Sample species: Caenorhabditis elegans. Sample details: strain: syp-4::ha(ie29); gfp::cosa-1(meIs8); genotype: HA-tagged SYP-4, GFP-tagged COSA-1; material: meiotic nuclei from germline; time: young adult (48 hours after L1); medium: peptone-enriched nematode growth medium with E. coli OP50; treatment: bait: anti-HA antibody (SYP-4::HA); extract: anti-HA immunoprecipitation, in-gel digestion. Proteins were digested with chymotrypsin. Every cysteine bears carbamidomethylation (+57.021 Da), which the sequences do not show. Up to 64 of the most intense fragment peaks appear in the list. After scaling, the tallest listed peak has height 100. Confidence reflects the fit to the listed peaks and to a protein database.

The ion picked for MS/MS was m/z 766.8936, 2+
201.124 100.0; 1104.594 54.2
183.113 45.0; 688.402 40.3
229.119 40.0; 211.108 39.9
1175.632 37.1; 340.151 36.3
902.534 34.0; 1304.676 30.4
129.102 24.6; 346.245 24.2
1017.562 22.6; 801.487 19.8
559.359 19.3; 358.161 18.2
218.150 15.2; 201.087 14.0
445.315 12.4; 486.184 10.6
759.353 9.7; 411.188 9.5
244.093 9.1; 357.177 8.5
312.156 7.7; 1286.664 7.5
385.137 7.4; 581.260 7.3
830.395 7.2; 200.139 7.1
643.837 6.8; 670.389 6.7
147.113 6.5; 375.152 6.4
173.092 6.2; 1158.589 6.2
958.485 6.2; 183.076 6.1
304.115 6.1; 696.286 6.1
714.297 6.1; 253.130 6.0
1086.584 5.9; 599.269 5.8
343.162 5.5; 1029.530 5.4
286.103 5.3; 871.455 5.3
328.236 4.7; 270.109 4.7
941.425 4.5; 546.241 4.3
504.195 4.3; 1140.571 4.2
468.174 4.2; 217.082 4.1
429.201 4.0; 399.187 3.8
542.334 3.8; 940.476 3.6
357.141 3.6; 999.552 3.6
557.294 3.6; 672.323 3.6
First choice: EVEASDTIENVKAK
P(correct): 0.99
Modified residues: none | Mass error: -0.2 ppm | Intensity explained: 80% | Backbone bonds with an ion: 12 of 13 | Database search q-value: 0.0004 | Residues whose order the peaks leave open: E1-V2
Matched peaks: 147.113: y1, 218.150: y2, 346.245: y3, 445.315: y4, 559.359: y5, 688.402: y6, 801.487: y7, 902.534: y8, 1017.562: y9, 1104.594: y10, 1175.632: y11, 1304.676: y12, 229.119: b2, 358.161: b3, 429.201: b4, 129.102: y1-H2O, 200.139: y2-H2O, 328.236: y3-H2O, 542.334: y5-NH3, 670.389: y6-H2O, 999.552: y9-H2O, 1086.584: y10-H2O, 1286.664: y12-H2O, 643.837: y12-H2O++, 211.108: b2-H2O, 340.151: b3-H2O, 411.188: b4-H2O, 714.297: b7-H2O, 201.124: a2, 173.092: int EA-CO, 183.076: int EA-H2O, 201.087: int EA, 217.082: int DT, 244.093: int EN, 286.103: int SDT-H2O, 304.115: int SDT, 343.162: int ENV, 357.177: int IEN, 375.152: int ASDT